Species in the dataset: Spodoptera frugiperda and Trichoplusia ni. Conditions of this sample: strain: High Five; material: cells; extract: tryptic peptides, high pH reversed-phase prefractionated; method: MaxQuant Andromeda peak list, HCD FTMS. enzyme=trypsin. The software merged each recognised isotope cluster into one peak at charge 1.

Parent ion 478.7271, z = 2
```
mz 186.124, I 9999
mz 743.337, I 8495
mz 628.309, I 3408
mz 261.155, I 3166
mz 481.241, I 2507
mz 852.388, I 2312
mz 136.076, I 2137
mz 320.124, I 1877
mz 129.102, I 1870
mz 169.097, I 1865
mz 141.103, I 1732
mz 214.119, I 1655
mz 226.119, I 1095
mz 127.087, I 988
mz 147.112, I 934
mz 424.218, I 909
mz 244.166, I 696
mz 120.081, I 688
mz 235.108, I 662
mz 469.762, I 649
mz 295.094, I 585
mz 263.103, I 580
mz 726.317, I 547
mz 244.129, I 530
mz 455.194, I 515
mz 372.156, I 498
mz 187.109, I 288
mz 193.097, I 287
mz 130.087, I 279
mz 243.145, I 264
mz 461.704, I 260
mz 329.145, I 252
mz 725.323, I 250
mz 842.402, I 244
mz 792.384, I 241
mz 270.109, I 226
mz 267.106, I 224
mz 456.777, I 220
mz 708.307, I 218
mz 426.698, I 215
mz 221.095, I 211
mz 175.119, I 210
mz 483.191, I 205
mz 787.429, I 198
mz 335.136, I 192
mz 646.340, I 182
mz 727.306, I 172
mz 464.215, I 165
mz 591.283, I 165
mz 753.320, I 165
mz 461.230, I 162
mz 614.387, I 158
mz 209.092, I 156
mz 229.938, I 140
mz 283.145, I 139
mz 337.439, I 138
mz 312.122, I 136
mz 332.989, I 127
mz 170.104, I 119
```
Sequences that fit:
1. NVDFGYNK - almost certain
Modifications: none
Molecular formula: C43H61N11O14
Calculated mass: 955.4399 Da
Error: -0.3 ppm
Intensity explained: 73%
Bonds covered: 7 of 7
Peaks accounted for: Imm-F at 120.081, y1-H2O at 129.102, y1-NH3 at 130.087, Imm-Y at 136.076, y1 at 147.112, a2 at 186.124, b2 at 214.119, int DF-CO at 235.108, y2-H2O at 243.145, y2-NH3 at 244.129, y2 at 261.155, int DF at 263.103, b3-NH3 at 312.122, int DFG at 320.124, b3 at 329.145, int GYN at 335.136, y3 at 424.218, y4-NH3 at 464.215, y4 at 481.241, y5 at 628.309, y6-H2O at 725.323, y6-NH3 at 726.317, y6 at 743.337, y7 at 842.402